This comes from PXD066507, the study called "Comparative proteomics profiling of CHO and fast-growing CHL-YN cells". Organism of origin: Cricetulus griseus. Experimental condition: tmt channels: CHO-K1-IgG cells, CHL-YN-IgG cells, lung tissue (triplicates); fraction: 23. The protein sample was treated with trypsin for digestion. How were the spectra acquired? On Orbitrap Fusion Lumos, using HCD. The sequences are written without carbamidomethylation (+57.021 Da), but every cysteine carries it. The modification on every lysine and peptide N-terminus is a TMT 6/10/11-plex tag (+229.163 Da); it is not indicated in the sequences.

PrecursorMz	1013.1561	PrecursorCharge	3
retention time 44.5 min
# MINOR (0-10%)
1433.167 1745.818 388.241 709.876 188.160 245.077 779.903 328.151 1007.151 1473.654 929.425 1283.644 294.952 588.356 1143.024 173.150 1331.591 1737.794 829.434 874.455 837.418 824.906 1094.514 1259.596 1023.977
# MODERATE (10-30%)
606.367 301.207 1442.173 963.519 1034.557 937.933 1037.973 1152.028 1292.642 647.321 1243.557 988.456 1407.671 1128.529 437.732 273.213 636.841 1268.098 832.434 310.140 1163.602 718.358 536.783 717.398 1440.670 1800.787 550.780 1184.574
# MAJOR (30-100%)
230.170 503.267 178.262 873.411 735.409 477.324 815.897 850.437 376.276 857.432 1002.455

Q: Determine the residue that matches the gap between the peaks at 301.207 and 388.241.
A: Gap 87.034: serine (S), residue mass 87.032.

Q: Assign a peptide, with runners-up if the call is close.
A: ASN(+0.98)GSARPETVTNDDEEALDEETK - 99%

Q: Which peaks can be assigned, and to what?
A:
| m/z | ion |
|---|---|
| 376.276 | y1 |
| 477.324 | y2 |
| 606.367 | y3 |
| 735.409 | y4 |
| 850.437 | y5 |
| 963.519 | y6 |
| 1034.557 | y7 |
| 1163.602 | y8 |
| 1292.642 | y9 |
| 1407.671 | y10 |
| 1737.794 | y13 |
| 1268.098 | y21(2+) |
| 301.207 | b1 |
| 388.241 | b2 |
| 503.267 | b3 |
| 647.321 | b5 |
| 718.358 | b6 |
| 874.455 | b7 |
| 437.732 | b7(2+) |
| 550.780 | b9(2+) |
| 815.897 | b14(2+) |
| 1745.818 | b15 |
| 873.411 | b15(2+) |
| 937.933 | b16(2+) |
| 1002.455 | b17(2+) |
| 1037.973 | b18(2+) |
| 1094.514 | b19(2+) |
| 1152.028 | b20(2+) |
| 1331.591 | b23(2+) |
| 588.356 | y3-18 |
| 717.398 | y4-18 |
| 1259.596 | y21-17(2+) |
| 857.432 | b7-17 |
| 1184.574 | b10-17 |
| 1283.644 | b11-17 |
| 929.425 | b16-17(2+) |
| 1143.024 | b20-18(2+) |
| 273.213 | a1 |
| 1007.151 | p-18(3+) |
| 245.077 | internal-DE |
| 310.140 | internal-PET-18 |
| 328.151 | internal-PET |
| 230.170 | tag ion |